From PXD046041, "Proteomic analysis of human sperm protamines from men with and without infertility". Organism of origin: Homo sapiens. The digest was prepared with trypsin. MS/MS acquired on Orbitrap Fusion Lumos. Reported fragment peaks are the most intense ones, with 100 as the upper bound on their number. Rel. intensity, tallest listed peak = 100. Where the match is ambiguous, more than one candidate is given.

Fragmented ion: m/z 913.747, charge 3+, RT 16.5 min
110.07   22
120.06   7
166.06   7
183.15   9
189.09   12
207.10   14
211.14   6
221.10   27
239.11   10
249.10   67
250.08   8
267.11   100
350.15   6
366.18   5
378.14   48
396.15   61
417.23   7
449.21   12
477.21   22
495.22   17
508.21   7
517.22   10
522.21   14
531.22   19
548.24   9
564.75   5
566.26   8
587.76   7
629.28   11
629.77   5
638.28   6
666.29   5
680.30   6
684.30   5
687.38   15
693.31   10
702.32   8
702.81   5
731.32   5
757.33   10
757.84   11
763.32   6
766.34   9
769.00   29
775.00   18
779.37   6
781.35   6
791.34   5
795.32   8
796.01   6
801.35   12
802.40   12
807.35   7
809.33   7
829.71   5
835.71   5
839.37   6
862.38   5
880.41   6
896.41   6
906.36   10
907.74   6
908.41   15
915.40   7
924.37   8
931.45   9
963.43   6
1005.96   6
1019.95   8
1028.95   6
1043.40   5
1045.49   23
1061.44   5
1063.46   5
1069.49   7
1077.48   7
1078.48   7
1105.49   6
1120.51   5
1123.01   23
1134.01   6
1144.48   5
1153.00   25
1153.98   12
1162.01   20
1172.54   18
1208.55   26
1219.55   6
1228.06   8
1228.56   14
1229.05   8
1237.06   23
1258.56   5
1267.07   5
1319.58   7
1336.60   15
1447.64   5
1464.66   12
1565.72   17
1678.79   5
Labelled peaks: y1 +T 120.06, y2 +S 207.10, y4 +PI 417.23, y6 +RN 687.38, y7 +D 802.40, y8 +E 931.45, y9 +N 1045.49, y10 +Y 1208.55, y11 +Q 1336.60, y12 +Q 1464.66, y13 +T 1565.72, y14 +L 1678.79, y19^2+ 1123.01, y20^2+ +V 1172.54, y21^2+ +E 1237.06, b2 +EH 267.11, b3 +E 396.15, b4 +V 495.22, b5 +A 566.26, b7 +QD 809.33, b8 +D 924.37, b9^2+ +H 531.22, b10^2+ +L 587.76, b11^2+ +T 638.28, b13^2+ +QQ 766.34, b19^2+ 1162.01, b21^2+ +PI 1267.07, y2-H2O 189.09, y11-NH3 1319.58, y12-NH3 1447.64, y18-H2O^2+ 1078.48, y21-H2O^2+ 1228.06, b2-H2O 249.10, b3-H2O 378.14, b4-H2O 477.21, b5-H2O 548.24, b7-H2O 791.34, b8-H2O 906.36, b9-H2O^2+ 522.21, b11-H2O^2+ 629.28, b11-NH3^2+ 629.77, b12-H2O^2+ 693.31, b13-H2O^2+ 757.33, b19-H2O^2+ 1153.00, b21-NH3^2+ 1258.56, a2 239.11, a7 781.35, parent-H2O^3+ 907.74, internal PI-CO 183.15, internal PI 211.14, internal HEV 366.18, H immonium 110.07, b13-H2O^2+ isotope 757.84, y21-H2O^2+ isotope 1228.56
Peptide candidates: {"EHEVAQDDHLTQQYNEDRNPIST": "99%"}
Theoretical neutral mass: 2738.2168 Da | Share of listed intensity explained: 70% | Cleavages seen: 18 of 22 | Taxon: Homo sapiens | Peptide ends: one end was not made by the enzyme | Residues whose order the peaks leave open: E1-H2, Q6-D7, R18-N19, P20-I21